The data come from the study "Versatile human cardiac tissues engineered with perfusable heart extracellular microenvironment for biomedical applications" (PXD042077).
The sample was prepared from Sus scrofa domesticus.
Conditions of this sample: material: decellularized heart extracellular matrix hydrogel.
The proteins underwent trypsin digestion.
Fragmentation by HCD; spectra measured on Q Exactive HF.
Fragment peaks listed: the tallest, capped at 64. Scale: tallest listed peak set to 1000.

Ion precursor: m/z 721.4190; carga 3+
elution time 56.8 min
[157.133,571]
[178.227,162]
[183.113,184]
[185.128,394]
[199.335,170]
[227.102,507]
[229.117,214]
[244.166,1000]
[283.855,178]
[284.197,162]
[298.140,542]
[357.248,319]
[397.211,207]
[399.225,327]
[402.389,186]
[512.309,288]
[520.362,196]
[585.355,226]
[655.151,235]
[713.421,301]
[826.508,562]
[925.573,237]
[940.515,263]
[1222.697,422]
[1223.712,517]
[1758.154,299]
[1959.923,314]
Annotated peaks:
- y2 +PK, 244.166
- y3 +L, 357.248
- y6 +QEV, 713.421
- y7 +L, 826.508
- y8 +V, 925.573
- y11 +PEA, 1222.697
- b2 +AL, 185.128
- b3 +V, 284.197
- b4 +D, 399.225
- b5 +I, 512.309
- a2, 157.133
- PE internal, 227.102
- DI internal, 229.117
- PEA internal, 298.140
- VPEA internal, 397.211
Leading candidate: ALVDILSEVPEAVLQEVLPK - high
Formula: C99H168N22O31; Calculated monoisotopic mass: 2161.2246 Da; Error: +4.9 ppm; Explained intensity: 67%; Bonds covered: 10 of 19; Observed mass: 2161.235 Da